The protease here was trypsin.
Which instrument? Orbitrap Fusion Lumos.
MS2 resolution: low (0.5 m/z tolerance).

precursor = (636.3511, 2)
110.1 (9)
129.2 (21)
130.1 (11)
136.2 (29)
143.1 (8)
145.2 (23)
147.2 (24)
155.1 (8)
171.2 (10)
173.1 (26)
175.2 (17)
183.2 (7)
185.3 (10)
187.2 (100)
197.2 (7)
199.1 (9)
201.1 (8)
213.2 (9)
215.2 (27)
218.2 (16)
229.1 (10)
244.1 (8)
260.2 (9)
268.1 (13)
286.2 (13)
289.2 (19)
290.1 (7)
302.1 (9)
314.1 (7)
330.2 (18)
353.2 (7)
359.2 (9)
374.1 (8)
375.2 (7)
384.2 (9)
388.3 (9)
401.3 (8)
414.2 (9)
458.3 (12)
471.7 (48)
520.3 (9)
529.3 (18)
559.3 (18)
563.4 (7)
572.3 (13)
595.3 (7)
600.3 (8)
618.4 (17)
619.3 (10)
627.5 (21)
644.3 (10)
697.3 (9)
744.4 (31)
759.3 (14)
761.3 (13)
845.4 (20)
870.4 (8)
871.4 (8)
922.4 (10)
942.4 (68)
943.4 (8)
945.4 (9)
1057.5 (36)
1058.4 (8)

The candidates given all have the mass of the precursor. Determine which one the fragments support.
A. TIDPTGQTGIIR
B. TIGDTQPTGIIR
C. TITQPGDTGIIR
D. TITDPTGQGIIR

Candidate A. For the b and y ions, the match counts are 13 for A, 8 for B, 8 for C and 8 for D.

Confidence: 0.99
Matched peaks: 175.2 -> y1, 401.3 -> y3, 458.3 -> y4, 559.3 -> y5, 744.4 -> y7, 845.4 -> y8, 942.4 -> y9, 471.7 -> y9(2+), 1057.5 -> y10, 529.3 -> y10(2+), 215.2 -> b2, 330.2 -> b3, 384.2 -> y3-NH3, 197.2 -> b2-H2O, 187.2 -> a2, 302.1 -> a3, 627.5 -> parent-H2O(2+), 943.4 -> y9+i, 1058.4 -> y10+i